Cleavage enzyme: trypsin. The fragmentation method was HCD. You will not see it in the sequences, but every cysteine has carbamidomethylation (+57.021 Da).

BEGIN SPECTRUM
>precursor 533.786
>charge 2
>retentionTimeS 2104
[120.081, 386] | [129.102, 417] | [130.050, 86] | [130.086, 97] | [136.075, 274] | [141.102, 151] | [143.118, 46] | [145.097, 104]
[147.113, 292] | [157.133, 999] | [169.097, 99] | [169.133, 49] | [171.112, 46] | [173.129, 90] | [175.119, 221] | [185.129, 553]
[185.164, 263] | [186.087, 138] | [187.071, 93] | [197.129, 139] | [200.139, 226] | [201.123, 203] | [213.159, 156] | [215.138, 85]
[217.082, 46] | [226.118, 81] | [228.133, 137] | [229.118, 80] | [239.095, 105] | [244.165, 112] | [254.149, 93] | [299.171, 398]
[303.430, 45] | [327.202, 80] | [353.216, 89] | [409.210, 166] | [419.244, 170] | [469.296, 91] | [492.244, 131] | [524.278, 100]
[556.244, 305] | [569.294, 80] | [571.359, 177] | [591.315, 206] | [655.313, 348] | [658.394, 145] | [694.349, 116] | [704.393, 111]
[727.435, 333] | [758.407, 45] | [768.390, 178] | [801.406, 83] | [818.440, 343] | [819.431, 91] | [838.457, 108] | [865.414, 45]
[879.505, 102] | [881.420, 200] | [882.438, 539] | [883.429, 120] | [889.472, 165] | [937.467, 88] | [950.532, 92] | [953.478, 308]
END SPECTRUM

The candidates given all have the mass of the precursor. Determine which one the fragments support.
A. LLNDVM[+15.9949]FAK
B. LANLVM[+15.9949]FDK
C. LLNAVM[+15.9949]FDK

B

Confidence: 99%
Peak annotations:
| m/z | ion |
|---|---|
| 147.113 | y1 +K |
| 409.210 | y3 +FD |
| 556.244 | y4 +M[+15.9949] |
| 655.313 | y5 +V |
| 768.390 | y6 +L |
| 882.438 | y7 +N |
| 953.478 | y8 +A |
| 185.129 | b2 +LA |
| 299.171 | b3 +N |
| 129.102 | y1-H2O |
| 130.086 | y1-NH3 |
| 492.244 | y4-CH4SO |
| 591.315 | y5-CH4SO |
| 818.440 | y7-CH4SO |
| 865.414 | y7-NH3 |
| 889.472 | y8-CH4SO |
| 157.133 | a2 |
| 185.164 | internal LV-CO |
| 186.087 | internal AN |
| 200.139 | internal NL-CO |
| 213.159 | internal LV |
| 228.133 | internal NL |
| 327.202 | internal NLV |
| 120.081 | immonium F |